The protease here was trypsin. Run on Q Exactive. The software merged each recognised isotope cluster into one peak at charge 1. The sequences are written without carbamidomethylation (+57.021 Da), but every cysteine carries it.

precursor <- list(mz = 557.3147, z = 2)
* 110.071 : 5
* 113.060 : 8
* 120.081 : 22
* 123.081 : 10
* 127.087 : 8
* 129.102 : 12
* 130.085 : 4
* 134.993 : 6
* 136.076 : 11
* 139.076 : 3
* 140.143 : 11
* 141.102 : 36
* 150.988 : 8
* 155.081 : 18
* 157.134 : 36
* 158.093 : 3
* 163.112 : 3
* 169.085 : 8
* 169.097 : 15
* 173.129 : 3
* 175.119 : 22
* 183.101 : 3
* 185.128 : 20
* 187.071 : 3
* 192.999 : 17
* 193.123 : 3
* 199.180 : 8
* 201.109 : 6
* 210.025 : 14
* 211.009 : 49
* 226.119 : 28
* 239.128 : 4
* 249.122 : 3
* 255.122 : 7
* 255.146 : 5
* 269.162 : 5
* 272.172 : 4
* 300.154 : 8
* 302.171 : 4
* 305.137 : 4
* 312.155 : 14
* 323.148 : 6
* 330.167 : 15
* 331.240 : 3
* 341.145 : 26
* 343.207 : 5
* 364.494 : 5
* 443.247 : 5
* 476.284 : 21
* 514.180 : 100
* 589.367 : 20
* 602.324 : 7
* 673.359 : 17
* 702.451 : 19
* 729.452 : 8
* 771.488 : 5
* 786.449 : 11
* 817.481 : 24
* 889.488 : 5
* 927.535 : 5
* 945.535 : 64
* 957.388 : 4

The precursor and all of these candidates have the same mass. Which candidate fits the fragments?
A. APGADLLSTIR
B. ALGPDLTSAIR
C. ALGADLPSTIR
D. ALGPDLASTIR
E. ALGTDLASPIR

A, i.e. APGADLLSTIR. Tally of matched b and y ions: 8 for A, 2 for B, 3 for C, 3 for D and 2 for E.

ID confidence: confident
Fragment assignments: 141.10 -> a2+, 158.09 -> y1-NH3+, 169.10 -> b2+, 175.12 -> y1+, 226.12 -> b3+, 300.15 -> int. ADL, 302.17 -> int. LST, 341.15 -> int. PGAD, 476.28 -> y4+, 589.37 -> y5+, 702.45 -> y6+, 817.48 -> y7+, 927.54 -> y9-H2O+, 945.54 -> y9+